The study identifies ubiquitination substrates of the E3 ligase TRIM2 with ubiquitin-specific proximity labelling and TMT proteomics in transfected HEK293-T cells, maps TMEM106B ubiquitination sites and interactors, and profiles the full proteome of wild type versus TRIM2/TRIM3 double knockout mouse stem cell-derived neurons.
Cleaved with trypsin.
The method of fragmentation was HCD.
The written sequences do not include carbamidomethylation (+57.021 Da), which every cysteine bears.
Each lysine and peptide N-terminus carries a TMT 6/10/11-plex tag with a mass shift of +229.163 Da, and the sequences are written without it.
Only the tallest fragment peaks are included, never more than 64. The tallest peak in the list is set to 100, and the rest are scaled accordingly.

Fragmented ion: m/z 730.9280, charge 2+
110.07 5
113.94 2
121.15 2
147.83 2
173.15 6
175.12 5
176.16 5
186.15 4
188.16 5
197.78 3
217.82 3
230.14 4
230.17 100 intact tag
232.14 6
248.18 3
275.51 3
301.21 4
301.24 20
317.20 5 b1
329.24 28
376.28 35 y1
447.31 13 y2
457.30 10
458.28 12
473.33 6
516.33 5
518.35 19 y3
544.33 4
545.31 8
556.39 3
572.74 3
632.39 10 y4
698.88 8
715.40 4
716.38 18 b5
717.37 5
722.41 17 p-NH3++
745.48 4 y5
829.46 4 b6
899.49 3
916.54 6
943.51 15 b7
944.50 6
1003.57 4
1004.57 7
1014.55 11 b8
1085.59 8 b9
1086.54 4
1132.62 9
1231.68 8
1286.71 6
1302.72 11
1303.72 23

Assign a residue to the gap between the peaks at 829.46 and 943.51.
The step is 114.05; asparagine (N) has residue mass 114.04 and matches it.

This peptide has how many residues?
A total of 10 residues.

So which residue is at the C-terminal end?
Lysine, symbol K.

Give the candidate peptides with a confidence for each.
SEQAALNAAK, probability 0.99

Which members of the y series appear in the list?
y1, y2, y3, y4 and y5.

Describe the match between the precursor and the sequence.
Theoretical m/z = 730.9273, thus error = +1.0 ppm.

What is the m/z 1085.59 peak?
m/z 1085.59: b9, the first 9 residues (SEQAALNAA), charge 1+.

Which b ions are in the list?
b1, b5, b6, b7, b8 and b9.